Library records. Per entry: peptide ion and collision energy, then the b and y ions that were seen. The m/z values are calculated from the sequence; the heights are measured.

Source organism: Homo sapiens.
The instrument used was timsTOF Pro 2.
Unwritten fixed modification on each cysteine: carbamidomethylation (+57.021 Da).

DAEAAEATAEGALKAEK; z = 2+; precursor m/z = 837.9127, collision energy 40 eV
316.11	57	b3
347.19	58	y3
387.15	92	b4
458.19	49	b5
475.29	74	y4
587.23	70	b6
658.27	19	b7
716.43	30	y7
759.32	57	b8
845.47	49	y8
916.51	28	y9
1017.56	100	y10
1088.59	29	y11
1217.64	38	y12
1288.67	54	y13
1359.71	30	y14

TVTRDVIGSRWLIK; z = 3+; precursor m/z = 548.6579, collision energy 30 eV
260.20	29	y2
287.15	44	b5 2+
536.34	61	y9 2+
543.31	100	b10 2+
573.30	47	b5
636.35	46	b11 2+
671.90	47	y11 2+
672.37	100	b6
692.89	65	b12 2+
722.43	42	y12 2+
749.43	53	b13 2+
802.49	22	y6
859.51	45	y7
972.60	19	y8

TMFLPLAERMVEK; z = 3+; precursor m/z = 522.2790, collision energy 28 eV
276.16	58	y2
380.16	62	b3
530.29	42	b9 2+
536.79	100	y9 2+
593.34	72	y10 2+
645.34	42	b11 2+
662.37	62	y5
666.87	71	y11 2+
791.41	34	y6
862.45	49	y7
975.53	52	y8
1072.58	91	y9
1185.67	34	y10

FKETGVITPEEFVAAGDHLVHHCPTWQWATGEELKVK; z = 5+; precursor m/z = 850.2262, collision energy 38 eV
276.17	50	b2
401.74	53	y7 2+
405.21	50	b3
438.74	82	b8 2+
452.26	100	y8 2+
487.36	28	y4
487.78	50	y9 2+
580.82	86	y10 2+
616.31	26	b11 2+
662.35	53	b6
689.85	23	b12 2+
739.38	48	b13 2+
774.90	43	b14 2+
775.43	52	b7
802.47	66	y7
836.94	61	y14 2+
838.93	11	b16 2+
876.48	59	b8
903.51	59	y8
974.55	50	y9
985.48	57	y16 2+
1054.01	5	y17 2+
1102.58	18	b10
1160.63	20	y10
1231.62	30	b11
1288.69	23	y11
1378.69	45	b12
1385.68	30	y24 2+
1474.77	35	y12

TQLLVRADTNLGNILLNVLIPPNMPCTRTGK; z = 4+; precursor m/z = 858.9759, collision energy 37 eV
230.11	33	b2
410.21	39	y7 2+
456.28	24	b4
555.35	25	b5
556.81	56	b10 2+
613.35	50	b11 2+
629.81	39	y11 2+
641.86	30	b12 2+
686.35	28	y12 2+
698.88	100	b13 2+
711.45	20	b6
742.89	55	y13 2+
755.42	34	b14 2+
782.49	21	b7
792.42	43	y14 2+
811.96	49	b15 2+
819.41	26	y7
849.44	38	y15 2+
868.51	33	b16 2+
897.52	15	b8
905.99	90	y16 2+
925.53	24	b17 2+
962.53	36	y17 2+
975.06	48	b18 2+
998.56	10	b9
1031.60	33	b19 2+
1076.09	58	y19 2+
1104.60	37	y20 2+
1112.61	16	b10
1161.55	20	y10
1225.69	18	b11
1258.60	28	y11
1282.71	20	b12
1484.77	14	y13
1509.84	15	b14
1622.92	22	b15

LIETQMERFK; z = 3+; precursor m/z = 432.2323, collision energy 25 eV
294.18	64	y2
419.72	74	y6 2+
450.28	49	y3
470.24	56	y7 2+
534.76	100	y8 2+
579.32	73	y4
591.30	68	y9 2+
710.37	70	y5
838.42	37	y6
939.47	33	y7
1068.51	30	y8

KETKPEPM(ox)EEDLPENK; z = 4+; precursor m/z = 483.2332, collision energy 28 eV
261.16	62	y2
359.19	91	b3
405.72	100	b7 2+
487.25	76	y4
487.29	36	b4
600.34	57	y5
665.80	88	b11 2+
713.38	49	b6
715.36	53	y6

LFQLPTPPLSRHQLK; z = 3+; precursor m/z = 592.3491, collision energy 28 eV
261.16	25	b2
389.22	19	b3
489.80	32	y8 2+
502.30	21	b4
538.32	36	y9 2+
588.85	32	y10 2+
637.37	100	y11 2+
693.91	33	y12 2+
694.40	23	b12 2+
700.40	32	b6
757.94	77	y13 2+
758.43	26	b13 2+
768.45	8	y6
831.48	25	y14 2+
881.53	13	y7
978.58	13	y8
1075.64	16	y9
1273.74	18	y11
1514.88	2	y13

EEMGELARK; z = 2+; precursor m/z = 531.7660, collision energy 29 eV
447.15	25	b4
487.34	86	y4
616.38	100	y5
673.40	86	y6
760.32	67	b7
804.44	74	y7
916.42	21	b8
933.48	64	y8

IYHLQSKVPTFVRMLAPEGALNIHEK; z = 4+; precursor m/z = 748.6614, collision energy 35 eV
277.15	56	b2
412.73	27	y7 2+
413.21	50	y3
414.21	68	b3
441.25	56	y8 2+
485.28	85	b8 2+
527.30	49	b4
533.81	80	b9 2+
554.29	60	y10 2+
584.33	49	b10 2+
640.34	30	y5
655.36	43	b5
742.39	71	b6
753.43	32	y6
785.45	33	b13 2+
824.46	40	y7
870.48	19	b7
881.48	51	y8
907.51	91	b15 2+
912.99	57	y16 2+
943.03	73	b16 2+
963.52	54	y17 2+
969.55	33	b8
1010.53	40	y9
1012.04	100	y18 2+
1056.08	53	b18 2+
1061.58	29	y19 2+
1084.59	85	b19 2+
1107.58	21	y10
1120.11	80	b20 2+

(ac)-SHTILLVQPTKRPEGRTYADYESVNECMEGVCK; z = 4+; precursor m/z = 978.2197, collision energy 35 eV
368.16	60	b3
463.23	85	y4
481.24	100	b4
594.32	65	b5
707.41	42	b6
806.48	81	b7
977.39	40	y16 2+
979.05	21	b17 2+
1225.50	53	y10